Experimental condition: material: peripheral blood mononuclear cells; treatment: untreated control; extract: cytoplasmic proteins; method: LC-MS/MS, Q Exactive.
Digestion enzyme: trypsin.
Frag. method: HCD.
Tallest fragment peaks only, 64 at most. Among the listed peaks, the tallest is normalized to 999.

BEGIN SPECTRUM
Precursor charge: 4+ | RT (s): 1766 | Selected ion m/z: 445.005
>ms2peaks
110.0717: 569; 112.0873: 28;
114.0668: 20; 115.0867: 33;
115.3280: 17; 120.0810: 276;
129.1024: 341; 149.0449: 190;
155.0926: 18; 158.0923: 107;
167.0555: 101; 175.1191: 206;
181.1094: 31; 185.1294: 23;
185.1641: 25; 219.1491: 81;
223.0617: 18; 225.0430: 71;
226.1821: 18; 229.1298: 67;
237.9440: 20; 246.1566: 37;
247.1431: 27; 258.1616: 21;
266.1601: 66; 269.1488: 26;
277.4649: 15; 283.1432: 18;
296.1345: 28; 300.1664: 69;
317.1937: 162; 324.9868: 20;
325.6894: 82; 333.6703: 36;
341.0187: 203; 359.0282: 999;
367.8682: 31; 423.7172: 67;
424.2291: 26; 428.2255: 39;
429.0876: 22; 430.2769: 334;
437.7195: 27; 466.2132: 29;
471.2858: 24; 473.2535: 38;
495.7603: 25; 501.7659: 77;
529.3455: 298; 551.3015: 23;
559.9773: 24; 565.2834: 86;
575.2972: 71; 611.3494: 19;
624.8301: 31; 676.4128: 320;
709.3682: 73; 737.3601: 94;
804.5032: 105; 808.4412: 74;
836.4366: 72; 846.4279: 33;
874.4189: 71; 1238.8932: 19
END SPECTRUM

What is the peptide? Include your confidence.
VGDRHISAHKFVLAAR (confidence 99%)

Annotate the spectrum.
{"y1": 175.1191, "y2": 246.1566, "y3": 317.1937, "y4": 430.2769, "y5": 529.3455, "y6": 676.4128, "y7": 804.5032, "y8²⁺": 471.2858, "y15³⁺": 559.9773, "b4": 428.2255, "b5": 565.2834, "b5²⁺": 283.1432, "b8": 836.4366, "b10²⁺": 551.3015, "b10³⁺": 367.8682, "b11²⁺": 624.8301, "y1-NH3": 158.0923, "y2-NH3": 229.1298, "y3-NH3": 300.1664, "a2": 129.1024, "a8": 808.4412, "internal LA": 185.1294, "internal FV-CO": 219.1491, "internal FV": 247.1431, "internal HK": 266.1601, "internal SAH": 296.1345, "internal SAHK": 424.2291, "internal GDRH": 466.2132, "imm(H)": 110.0717, "imm(R-NH3)": 112.0873, "imm(F)": 120.0810}

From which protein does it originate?
Rabankyrin-5 (ANKFY1, Q9P2R3), residues 74 to 89.